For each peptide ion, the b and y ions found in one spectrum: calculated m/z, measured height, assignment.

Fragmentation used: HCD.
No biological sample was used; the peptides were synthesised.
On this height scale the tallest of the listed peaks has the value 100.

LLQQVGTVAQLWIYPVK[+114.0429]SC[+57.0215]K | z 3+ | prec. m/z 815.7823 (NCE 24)
- [147.113,2] = y1+
- [227.175,18] = b2+
- [307.143,2] = y2+
- [355.234,21] = b3+
- [394.175,10] = y3+
- [416.721,14] = y6++
- [483.293,14] = b4+
- [498.253,23] = y7++
- [554.795,8] = y8++
- [582.361,35] = b5+
- [636.313,7] = y4+
- [639.382,4] = b6+
- [647.834,12] = y9++
- [704.376,6] = y10++
- [735.382,7] = y5+
- [768.406,4] = y11++
- [803.924,9] = y12++
- [832.435,100] = y6+
- [839.499,9] = b8+
- [853.458,7] = y13++
- [903.982,4] = y14++
- [910.536,6] = b9+
- [932.493,58] = y15++
- [982.027,26] = y16++
- [995.498,97] = y7+
- [1038.594,18] = b10+
- [1046.056,34] = y17++
- [1108.582,46] = y8+
- [1110.086,15] = y18++
- [1151.678,31] = b11+
- [1294.661,33] = y9+
- [1337.758,5] = b12+
- [1407.745,7] = y10+
- [1535.804,3] = y11+

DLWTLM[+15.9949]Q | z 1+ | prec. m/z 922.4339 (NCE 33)
- [147.076,7] = y1+
- [229.118,19] = b2+
- [294.112,100] = y2+
- [407.196,19] = y3+
- [415.198,23] = b3+
- [508.244,7] = y4+
- [516.245,27] = b4+
- [629.329,4] = b5+
- [694.323,4] = y5+
- [776.365,2] = b6+

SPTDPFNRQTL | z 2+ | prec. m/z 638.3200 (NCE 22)
- [185.092,13] = b2+
- [233.150,9] = y2+
- [286.140,6] = b3+
- [401.167,67] = b4+
- [438.240,16] = y7++
- [517.309,6] = y4+
- [522.249,10] = b9++
- [546.278,13] = y9++
- [572.773,57] = b10++
- [594.804,20] = y10++
- [631.352,6] = y5+
- [778.421,6] = y6+
- [875.473,100] = y7+
- [915.432,4] = b8+
- [990.500,22] = y8+
- [1043.490,10] = b9+
- [1091.548,17] = y9+

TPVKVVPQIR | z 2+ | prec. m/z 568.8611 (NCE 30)
- [175.119,30] = y1+
- [199.108,32] = b2+
- [298.176,25] = b3+
- [420.277,28] = y7++
- [426.271,18] = b4+
- [469.811,14] = y8++
- [513.314,53] = y4+
- [518.337,50] = y9++
- [525.340,12] = b5+
- [612.383,58] = y5+
- [624.408,15] = b6+
- [711.451,100] = y6+
- [839.546,79] = y7+
- [938.615,27] = y8+

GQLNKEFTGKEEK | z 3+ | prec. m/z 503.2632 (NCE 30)
- [147.113,12] = y1+
- [186.087,62] = b2+
- [276.155,15] = y2+
- [295.661,5] = y5++
- [299.171,7] = b3+
- [346.185,7] = y6++
- [405.198,6] = y3+
- [419.719,10] = y7++
- [488.248,2] = b9++
- [533.293,4] = y4+
- [541.309,2] = b5+
- [548.288,6] = y9++
- [590.314,25] = y5+
- [605.309,62] = y10++
- [616.817,3] = b11++
- [661.851,100] = y11++
- [670.352,5] = b6+
- [691.362,23] = y6+
- [725.880,2] = y12++
- [817.420,1] = b7+
- [838.430,15] = y7+
- [918.468,2] = b8+
- [967.473,18] = y8+
- [1095.568,1] = y9+
- [1209.611,1] = y10+

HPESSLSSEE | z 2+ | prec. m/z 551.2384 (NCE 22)
- [148.060,77] = y1+
- [235.119,4] = b2+
- [277.103,22] = y2+
- [326.158,3] = b6++
- [364.135,22] = y3+
- [369.674,5] = b7++
- [413.190,3] = b8++
- [451.167,16] = y4+
- [477.712,13] = b9++
- [538.226,5] = b5+
- [651.310,39] = b6+
- [738.342,64] = b7+
- [825.374,46] = b8+
- [954.416,100] = b9+

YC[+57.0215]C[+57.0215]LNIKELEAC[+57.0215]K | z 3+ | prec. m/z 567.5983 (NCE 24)
- [147.113,4] = y1+
- [307.143,2] = y2+
- [324.101,18] = b2+
- [378.181,3] = y3+
- [439.226,4] = y7++
- [484.132,2] = b3+
- [495.768,2] = y8++
- [507.223,4] = y4+
- [541.244,2] = b8++
- [552.790,7] = y9++
- [597.216,1] = b4+
- [597.786,2] = b9++
- [609.332,9] = y10++
- [620.307,4] = y5+
- [689.347,100] = y11++
- [711.259,2] = b5+
- [749.350,9] = y6+
- [769.362,62] = y12++
- [824.343,4] = b6+
- [877.445,3] = y7+

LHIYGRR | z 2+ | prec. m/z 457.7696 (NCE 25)
- [175.119,49] = y1+
- [251.150,100] = b2+
- [332.698,4] = y5++
- [364.234,30] = b3+
- [388.242,11] = y3+
- [401.228,74] = y6++
- [527.298,4] = b4+
- [551.305,42] = y4+
- [664.389,70] = y5+
- [740.420,30] = b6+

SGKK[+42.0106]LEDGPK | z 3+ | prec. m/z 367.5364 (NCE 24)
- [145.061,5] = b2+
- [147.113,30] = y1+
- [222.134,5] = b4++
- [244.166,15] = y2+
- [278.676,3] = b5++
- [301.187,63] = y3+
- [343.198,10] = b6++
- [400.711,10] = b7++
- [416.214,35] = y4+
- [443.261,21] = b4+
- [477.748,3] = b9++
- [478.774,17] = y8++
- [507.285,100] = y9++
- [545.257,36] = y5+
- [556.345,12] = b5+
- [658.341,16] = y6+
- [828.446,16] = y7+

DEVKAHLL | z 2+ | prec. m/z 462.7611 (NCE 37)
- [132.102,22] = y1+
- [245.077,100] = b2+
- [245.186,23] = y2+
- [340.672,13] = b6++
- [340.726,4] = y6++
- [344.145,12] = b3+
- [382.245,37] = y3+
- [453.282,14] = y4+
- [472.240,6] = b4+
- [543.277,26] = b5+
- [581.377,29] = y5+
- [680.336,44] = b6+
- [680.445,10] = y6+
- [793.420,3] = b7+

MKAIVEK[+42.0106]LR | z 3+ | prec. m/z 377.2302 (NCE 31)
- [175.119,39] = y1+
- [229.658,3] = y3++
- [260.143,15] = b2+
- [288.203,49] = y2+
- [331.180,20] = b3+
- [444.264,21] = b4+
- [458.309,70] = y3+
- [499.821,1] = y8++
- [543.332,4] = b5+
- [587.351,100] = y4+
- [672.375,1] = b6+
- [686.420,19] = y5+
- [799.504,7] = y6+
- [870.541,8] = y7+